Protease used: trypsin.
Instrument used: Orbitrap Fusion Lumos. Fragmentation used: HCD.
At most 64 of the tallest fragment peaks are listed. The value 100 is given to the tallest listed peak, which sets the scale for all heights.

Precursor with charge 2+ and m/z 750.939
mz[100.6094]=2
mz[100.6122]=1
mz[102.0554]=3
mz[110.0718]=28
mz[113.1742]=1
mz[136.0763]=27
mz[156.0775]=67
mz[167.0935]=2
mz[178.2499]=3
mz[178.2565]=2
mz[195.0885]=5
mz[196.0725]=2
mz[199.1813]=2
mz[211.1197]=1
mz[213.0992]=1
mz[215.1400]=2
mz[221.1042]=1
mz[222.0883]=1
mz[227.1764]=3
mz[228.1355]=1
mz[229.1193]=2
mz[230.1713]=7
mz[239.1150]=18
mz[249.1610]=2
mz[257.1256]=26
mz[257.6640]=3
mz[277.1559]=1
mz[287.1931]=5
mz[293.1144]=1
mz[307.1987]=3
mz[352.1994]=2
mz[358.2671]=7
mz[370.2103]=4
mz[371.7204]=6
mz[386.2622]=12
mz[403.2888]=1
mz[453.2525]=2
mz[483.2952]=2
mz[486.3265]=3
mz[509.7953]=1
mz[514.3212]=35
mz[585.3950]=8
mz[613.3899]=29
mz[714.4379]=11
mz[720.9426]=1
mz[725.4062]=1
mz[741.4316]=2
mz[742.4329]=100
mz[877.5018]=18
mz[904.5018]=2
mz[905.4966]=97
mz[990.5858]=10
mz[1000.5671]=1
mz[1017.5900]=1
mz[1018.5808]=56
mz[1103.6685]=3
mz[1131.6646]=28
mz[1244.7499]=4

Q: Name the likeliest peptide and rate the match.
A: (+229.16)-GVQVEYILLTH
Posterior probability: 0.99

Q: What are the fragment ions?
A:
immonium E	102.06
immonium H	110.07
immonium Y	136.08
y(1)	156.08
internal IL-CO	199.18
internal LT	215.14
internal IL	227.18
internal VQ	228.14
internal VE	229.12
whole tag	230.17
y(2)-H2O	239.12
internal YI-CO	249.16
y(2)	257.13
internal YI	277.16
b(1)	287.19
internal EY	293.11
y(3)-H2O	352.20
a(2)	358.27
y(3)	370.21
b(2)	386.26
y(4)	483.30
a(3)	486.33
b(3)	514.32
a(4)	585.40
b(4)	613.39
a(5)	714.44
b(5)-NH3	725.41
y(6)-H2O	741.43
b(5)	742.43
a(6)	877.50
b(6)	905.50
a(7)	990.59
b(7)-H2O	1000.57
b(7)	1018.58
a(8)	1103.67
b(8)	1131.66
b(9)	1244.75

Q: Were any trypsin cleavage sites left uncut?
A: No, none.